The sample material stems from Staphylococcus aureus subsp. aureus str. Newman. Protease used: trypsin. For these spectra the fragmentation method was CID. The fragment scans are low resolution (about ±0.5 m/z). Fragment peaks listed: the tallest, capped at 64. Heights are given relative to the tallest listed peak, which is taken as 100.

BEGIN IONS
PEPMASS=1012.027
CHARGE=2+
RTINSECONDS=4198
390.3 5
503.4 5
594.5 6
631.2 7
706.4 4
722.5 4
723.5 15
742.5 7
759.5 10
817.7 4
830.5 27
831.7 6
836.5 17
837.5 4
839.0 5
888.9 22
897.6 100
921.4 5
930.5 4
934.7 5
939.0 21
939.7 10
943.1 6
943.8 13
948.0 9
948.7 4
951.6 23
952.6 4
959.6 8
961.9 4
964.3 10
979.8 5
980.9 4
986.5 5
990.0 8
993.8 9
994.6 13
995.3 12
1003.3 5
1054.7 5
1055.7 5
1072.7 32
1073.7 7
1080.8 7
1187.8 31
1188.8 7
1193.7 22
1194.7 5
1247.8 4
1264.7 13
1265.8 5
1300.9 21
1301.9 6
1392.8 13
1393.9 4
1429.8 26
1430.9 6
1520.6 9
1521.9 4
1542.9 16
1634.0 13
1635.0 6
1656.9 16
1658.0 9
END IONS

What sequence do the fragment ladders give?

A neutral mass of 2022.039 Da follows from the precursor at m/z 1012.027 with charge 2+.

y ladder, starting at 19.018 for water plus a proton, read from the C-terminus:
y 390.3: +371.3 = a stretch of undetermined residues
y 503.4: +113.1 = L/I
y 759.5: +256.1 = perhaps K/Q + K/Q
y 830.5: +71.0 = A
y 943.8: +113.3 = L/I
y 1072.7: +128.9 = E
y 1187.8: +115.1 = D
y 1300.9: +113.1 = L/I
y 1429.8: +128.9 = E
y 1542.9: +113.1 = L/I
y 1656.9: +114.0 = N
Gap between the last y ion and the whole peptide (MH+): 366.1 = a stretch of undetermined residues

b series, read from the N-terminus, starting from a proton (1.007):
b 723.5: +722.5 = a stretch of undetermined residues
b 836.5: +113.0 = L/I
b 951.6: +115.1 = D
b 1080.8: +129.2 = E
b 1193.7: +112.9 = L/I
b 1264.7: +71.0 = A
b 1392.8: +128.1 = K/Q
b 1634.0: +241.2 = maybe K/Q + L/I; order not shown
Whole peptide (MH+, less water) minus the last b ion: 371.0 = a stretch of undetermined residues

Given the precursor mass, the b ion at 1392.8 and the y ion at 503.4 break bonds that are 127.9 apart: K/Q

Reading, N- to C-terminus: (366.1 Da)NLELDELA(K/Q)(K/Q)L(371.3 Da) (unresolved stretches are given as masses). Each L may be isoleucine.

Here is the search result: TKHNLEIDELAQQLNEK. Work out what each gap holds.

366.1 = TKH (calculated 366.202)
371.3 = NEK (calculated 371.180)
Total: 2022.038 Da calculated, 2022.039 Da from the precursor.

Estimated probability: 99%
Fragment ions:
390.3,y3
503.4,y4
706.4,b6-17
723.5,b6
742.5,y6-17
759.5,y6
830.5,y7
831.7,y7 iso1
836.5,b7
837.5,b7 iso1
897.6,y15^2
934.7,b8-17
939.0,b16^2
943.8,y8
951.6,b8
952.6,b8 iso1
1003.3,p-18^2
1054.7,y9-18
1055.7,y9-17
1072.7,y9
1073.7,y9 iso1
1080.8,b9
1187.8,y10
1188.8,y10 iso1
1193.7,b10
1194.7,b10 iso1
1247.8,b11-17
1264.7,b11
1265.8,b11 iso1
1300.9,y11
1301.9,y11 iso1
1392.8,b12
1393.9,b12 iso1
1429.8,y12
1430.9,y12 iso1
1542.9,y13
1634.0,b14
1635.0,b14 iso1
1656.9,y14
1658.0,y14 iso1